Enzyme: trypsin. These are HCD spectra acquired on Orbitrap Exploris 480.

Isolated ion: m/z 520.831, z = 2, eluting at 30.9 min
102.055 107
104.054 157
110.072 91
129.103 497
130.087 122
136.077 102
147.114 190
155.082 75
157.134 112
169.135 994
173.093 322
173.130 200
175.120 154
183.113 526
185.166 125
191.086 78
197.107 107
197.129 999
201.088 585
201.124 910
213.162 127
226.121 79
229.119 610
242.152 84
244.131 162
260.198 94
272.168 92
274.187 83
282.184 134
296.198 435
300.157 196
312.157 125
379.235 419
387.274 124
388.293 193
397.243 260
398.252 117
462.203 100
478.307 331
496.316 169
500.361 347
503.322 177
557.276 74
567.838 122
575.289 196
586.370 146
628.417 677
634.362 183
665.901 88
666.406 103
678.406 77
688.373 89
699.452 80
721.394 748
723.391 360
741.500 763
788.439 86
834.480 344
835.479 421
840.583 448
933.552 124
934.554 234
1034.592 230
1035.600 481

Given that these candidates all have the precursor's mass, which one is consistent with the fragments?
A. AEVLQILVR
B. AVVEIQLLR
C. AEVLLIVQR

A, peptide AEVLQILVR. Matched b and y ion counts: 8 for A, 1 for B and 6 for C.

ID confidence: confident, 99%
Fragment assignments:
741.50  y6
628.42  y5
201.09  b2
500.36  y4
173.09  a2
300.16  b3
175.12  y1
387.27  y3
102.06  Imm-E
274.19  y2
Probably co-isolated: LDPVVTVISMDKLK, 3+, precursor 519.97. Ions: y1 147.11, b2 229.12, y2 260.20, y3 388.29, y4 503.32, y5 634.36, y6 721.39, y7 834.48, y8 933.55, y9 1034.59